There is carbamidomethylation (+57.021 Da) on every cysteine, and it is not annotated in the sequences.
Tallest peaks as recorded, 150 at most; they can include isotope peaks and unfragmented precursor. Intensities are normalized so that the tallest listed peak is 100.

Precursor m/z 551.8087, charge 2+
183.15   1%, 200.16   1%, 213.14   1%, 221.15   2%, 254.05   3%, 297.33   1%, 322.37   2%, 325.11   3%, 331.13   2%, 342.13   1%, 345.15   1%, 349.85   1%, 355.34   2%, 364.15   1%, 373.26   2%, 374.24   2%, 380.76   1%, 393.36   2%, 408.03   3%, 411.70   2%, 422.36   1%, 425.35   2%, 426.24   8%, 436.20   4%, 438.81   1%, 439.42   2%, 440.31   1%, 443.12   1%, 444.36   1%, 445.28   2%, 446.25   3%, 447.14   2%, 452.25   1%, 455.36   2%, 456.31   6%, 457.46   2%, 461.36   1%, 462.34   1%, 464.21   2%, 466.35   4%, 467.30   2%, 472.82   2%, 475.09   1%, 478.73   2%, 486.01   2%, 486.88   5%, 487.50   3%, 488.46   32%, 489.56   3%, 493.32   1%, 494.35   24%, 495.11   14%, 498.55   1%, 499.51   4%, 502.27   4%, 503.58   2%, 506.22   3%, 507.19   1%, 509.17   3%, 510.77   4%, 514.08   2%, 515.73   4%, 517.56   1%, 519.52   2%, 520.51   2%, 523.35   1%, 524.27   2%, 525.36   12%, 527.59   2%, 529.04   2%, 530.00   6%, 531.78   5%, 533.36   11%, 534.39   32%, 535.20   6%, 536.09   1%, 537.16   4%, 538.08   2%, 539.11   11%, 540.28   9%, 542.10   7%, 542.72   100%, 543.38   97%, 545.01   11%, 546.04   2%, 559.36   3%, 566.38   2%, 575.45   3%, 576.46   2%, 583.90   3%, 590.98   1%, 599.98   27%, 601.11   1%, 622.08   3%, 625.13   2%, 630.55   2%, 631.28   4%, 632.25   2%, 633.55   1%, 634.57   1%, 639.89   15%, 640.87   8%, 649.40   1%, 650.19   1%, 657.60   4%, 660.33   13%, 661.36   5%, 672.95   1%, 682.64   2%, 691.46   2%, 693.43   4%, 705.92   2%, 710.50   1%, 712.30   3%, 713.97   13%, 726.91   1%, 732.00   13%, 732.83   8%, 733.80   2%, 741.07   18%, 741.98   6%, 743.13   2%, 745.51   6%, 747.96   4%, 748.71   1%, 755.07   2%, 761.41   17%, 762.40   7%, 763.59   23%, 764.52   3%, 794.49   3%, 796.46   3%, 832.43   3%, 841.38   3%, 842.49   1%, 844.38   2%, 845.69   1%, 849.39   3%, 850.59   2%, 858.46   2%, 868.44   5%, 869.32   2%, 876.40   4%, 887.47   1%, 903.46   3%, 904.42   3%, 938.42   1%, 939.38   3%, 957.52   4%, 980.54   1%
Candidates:
* QAAATTIDLAK (confidence 0.99)
Precursor mass error: -0.1 ppm; Share of listed intensity explained: 22%; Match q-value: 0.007; Order not fixed by the main ion series: Q1-A2, D8-K11
Fragment annotation:
  542.72 prec-H2O++
  761.41 y7+
  660.33 y6+
  426.24 b5-NH3+
  762.40 y7+ M+1
  868.44 b9-NH3+
  661.36 y6+ M+1
  957.52 y10-NH3+
  903.46 y9+
  325.11 b4-NH3+
  446.25 y4+
  832.43 y8+
  939.38 b10-NH3+
  254.05 b3-NH3+
  559.36 y5+
  869.32 b9-NH3+ M+1

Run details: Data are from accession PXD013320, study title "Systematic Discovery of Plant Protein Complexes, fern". The sample under study is from Ceratopteris richardii. Protein cleavage by trypsin. The instrument used was Orbitrap Fusion. MS2 resolution: low (0.5 m/z tolerance).